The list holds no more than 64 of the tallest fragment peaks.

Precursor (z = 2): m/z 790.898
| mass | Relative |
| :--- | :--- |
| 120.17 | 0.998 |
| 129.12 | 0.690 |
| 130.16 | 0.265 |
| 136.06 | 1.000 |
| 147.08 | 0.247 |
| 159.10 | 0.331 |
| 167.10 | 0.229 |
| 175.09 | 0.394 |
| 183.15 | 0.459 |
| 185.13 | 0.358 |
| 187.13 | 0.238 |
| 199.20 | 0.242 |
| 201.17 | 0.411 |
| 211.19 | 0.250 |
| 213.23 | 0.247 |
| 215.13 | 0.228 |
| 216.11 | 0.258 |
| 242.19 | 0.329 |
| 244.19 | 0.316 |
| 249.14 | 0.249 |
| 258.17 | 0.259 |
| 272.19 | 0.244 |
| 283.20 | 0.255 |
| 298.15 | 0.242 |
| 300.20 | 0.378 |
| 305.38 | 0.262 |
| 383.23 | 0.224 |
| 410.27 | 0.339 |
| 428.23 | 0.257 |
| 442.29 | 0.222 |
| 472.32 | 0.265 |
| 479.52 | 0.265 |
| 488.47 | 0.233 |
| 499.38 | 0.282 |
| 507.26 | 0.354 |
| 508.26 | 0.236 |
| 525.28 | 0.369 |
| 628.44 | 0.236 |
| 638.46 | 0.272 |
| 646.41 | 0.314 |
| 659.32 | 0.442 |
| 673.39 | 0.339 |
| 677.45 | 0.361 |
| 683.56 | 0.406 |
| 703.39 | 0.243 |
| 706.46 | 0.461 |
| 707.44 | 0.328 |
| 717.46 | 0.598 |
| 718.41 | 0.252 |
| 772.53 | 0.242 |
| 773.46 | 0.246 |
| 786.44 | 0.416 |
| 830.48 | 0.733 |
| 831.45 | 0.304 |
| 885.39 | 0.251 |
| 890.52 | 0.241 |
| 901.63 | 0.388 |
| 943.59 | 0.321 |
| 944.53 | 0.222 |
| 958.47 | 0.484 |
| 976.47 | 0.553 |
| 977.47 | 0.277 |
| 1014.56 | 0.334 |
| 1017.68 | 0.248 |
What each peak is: 147.08 [y1], 646.41 [y8], 717.46 [y9], 830.48 [y10], 943.59 [y11], 472.32 [y11++], 428.23 [b4], 525.28 [b5], 638.46 [b6], 129.12 [y1-H2O], 628.44 [y8-H2O], 410.27 [b4-H2O], 507.26 [b5-H2O], 199.20 [a2], 718.41 [y9 isotope], 831.45 [y10 isotope], 944.53 [y11 isotope]
Rank 1: [Gln->pyro-Glu]-QDNSPLIIAGGGGGVDK (0.99)
Modified residues: cyclisation to pyroglutamate on the N-terminus | Calculated monoisotopic mass: 1579.7842 Da | Share of listed intensity explained: 27% | Cleavages seen: 7 of 16 | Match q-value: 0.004 | From protein: Uncharacterized protein (A0A913X2H0) | Residues: 365-381 | Observed mass: 1579.781 Da | Stretches of unproven order: Q1-S4, G10-D16

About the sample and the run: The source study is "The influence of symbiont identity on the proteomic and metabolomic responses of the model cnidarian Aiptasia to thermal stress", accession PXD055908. The sample derives from Exaiptasia diaphana. Experimental condition: material: host tissue fraction (symbionts removed). Protein cleavage by trypsin. Instrument and fragmentation method: Orbitrap Fusion Lumos, HCD. Fragment masses are of low resolution, good to about 0.5 m/z.